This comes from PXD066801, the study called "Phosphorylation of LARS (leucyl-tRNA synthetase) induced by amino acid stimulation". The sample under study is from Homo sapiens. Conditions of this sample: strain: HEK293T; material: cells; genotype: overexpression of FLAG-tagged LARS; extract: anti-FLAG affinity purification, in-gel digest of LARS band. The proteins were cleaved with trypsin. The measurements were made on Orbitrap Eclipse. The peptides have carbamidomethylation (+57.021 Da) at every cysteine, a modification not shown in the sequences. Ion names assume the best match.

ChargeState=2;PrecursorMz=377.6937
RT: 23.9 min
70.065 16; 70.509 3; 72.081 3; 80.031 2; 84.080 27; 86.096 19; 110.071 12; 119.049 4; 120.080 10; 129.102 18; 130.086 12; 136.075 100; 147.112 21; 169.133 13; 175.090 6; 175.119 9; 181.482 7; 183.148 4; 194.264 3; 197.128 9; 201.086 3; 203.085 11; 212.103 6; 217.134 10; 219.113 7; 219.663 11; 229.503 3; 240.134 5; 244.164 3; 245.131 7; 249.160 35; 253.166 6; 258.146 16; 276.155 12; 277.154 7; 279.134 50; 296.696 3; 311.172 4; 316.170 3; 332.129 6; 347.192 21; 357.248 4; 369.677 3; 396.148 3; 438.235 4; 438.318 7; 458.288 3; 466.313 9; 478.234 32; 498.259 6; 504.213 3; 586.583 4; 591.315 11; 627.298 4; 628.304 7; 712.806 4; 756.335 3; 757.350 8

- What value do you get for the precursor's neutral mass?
  753.373 Da = 2 × (m/z − 1.00728).

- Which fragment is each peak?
  136.075: imm Y
249.160: a2
478.234: y5
347.192: y4
86.096: imm L/I
258.146: y3-H2O
276.155: y3
591.315: y6
277.154: b2
316.170: int LMA

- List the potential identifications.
  YLMAGIS
Posterior probability: 0.90
Lower-ranked matches: none in contention

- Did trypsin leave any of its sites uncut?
  No site was missed.